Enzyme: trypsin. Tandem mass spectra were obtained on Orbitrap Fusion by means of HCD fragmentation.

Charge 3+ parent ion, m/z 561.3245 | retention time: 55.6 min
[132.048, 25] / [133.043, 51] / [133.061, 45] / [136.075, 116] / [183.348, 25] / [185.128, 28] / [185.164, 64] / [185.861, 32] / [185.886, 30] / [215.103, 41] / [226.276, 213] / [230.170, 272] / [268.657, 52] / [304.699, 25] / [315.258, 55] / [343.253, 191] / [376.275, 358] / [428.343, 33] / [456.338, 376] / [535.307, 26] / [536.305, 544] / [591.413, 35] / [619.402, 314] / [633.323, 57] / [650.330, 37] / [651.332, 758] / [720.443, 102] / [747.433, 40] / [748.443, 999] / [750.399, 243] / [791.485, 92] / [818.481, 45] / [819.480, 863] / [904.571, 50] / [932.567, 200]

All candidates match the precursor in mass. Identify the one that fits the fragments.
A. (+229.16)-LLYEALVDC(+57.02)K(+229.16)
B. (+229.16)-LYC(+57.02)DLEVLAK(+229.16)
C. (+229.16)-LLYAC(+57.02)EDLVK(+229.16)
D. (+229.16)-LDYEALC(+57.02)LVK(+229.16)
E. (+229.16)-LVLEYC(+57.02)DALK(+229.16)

Option: A; peptide: (+229.16)-LLYEALVDC(+57.02)K(+229.16).

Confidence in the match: 99%
Ion assignments: immonium C(cam) 133.043, immonium Y 136.075, int AL 185.128, int VD 215.103, whole tag 230.170, y2++ 268.657, a1 315.258, b1 343.253, y1 376.275, a2 428.343, b2 456.338, y2 536.305, b3 619.402, y3-H2O 633.323, y3 651.332, a4 720.443, b4 748.443, y4 750.399, a5 791.485, b5 819.480, a6 904.571, b6 932.567